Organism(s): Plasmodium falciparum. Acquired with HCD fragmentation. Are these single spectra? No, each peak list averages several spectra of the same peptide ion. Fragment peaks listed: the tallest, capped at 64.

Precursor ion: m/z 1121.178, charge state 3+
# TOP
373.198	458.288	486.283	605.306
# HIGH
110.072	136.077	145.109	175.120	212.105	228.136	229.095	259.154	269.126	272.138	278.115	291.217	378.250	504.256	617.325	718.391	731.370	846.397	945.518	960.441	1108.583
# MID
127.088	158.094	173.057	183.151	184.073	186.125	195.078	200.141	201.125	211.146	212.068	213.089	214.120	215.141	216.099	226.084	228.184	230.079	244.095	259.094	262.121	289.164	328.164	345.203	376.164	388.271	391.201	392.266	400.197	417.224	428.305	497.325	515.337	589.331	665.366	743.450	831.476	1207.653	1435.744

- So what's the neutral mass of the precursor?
  (m/z − 1.00728) × 3 = 3360.512 Da.

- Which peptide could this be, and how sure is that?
  (itraq4)-NNIMNDNPNGC(cam)YNNFNNVYNIITSQNR
P(correct): 0.99

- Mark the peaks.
  136.077 (imm Y); 145.109 (cleaved tag); 158.094 (y1-NH3); 175.120 (y1); 186.125 (internal NV-CO); 200.141 (internal NI-CO); 212.105 (internal NP); 214.120 (internal NV); 215.141 (internal IT); 216.099 (internal SQ); 228.136 (internal NI); 229.095 (internal NN); 230.079 (internal ND); 259.154 (b1); 262.121 (internal NF); 269.126 (internal PNG); 272.138 (y2-NH3); 278.115 (internal YN); 289.164 (y2); 328.164 (internal NNV); 345.203 (a2); 373.198 (b2); 376.164 (internal NNF); 391.201 (internal YNI); 400.197 (y3-NH3); 417.224 (y3); 458.288 (a3); 486.283 (b3); 504.256 (y4); 589.331 (a4); 605.306 (y5); 617.325 (b4); 718.391 (y6); 731.370 (b5); 831.476 (y7); 846.397 (b6); 945.518 (y8); 960.441 (b7); 1108.583 (y9); 1207.653 (y10); 1435.744 (y12)